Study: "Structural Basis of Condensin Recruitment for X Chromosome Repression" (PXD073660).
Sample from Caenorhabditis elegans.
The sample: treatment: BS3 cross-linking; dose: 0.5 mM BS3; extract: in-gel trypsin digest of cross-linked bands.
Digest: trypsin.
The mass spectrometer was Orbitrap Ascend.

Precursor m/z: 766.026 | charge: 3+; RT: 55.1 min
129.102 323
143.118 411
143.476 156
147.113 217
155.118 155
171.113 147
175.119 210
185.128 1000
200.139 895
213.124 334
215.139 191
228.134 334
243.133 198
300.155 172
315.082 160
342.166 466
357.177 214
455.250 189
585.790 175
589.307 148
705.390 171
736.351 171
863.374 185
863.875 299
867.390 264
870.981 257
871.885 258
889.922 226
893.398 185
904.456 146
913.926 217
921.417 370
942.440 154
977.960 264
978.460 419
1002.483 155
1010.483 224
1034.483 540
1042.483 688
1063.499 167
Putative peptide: AVELVQMDEDK(cm)LMEAM(ox)IEK, 30%; else none of these, 70%
Peak identities:
ion	m/z
a2	143.12
y1-H2O	129.10
y7	867.39
b15-H2O^2	871.89
y1	147.11
b3	300.16
y6	736.35
y17^2	1063.50
y15^2	942.44
y5-H2O	589.31
b2	171.11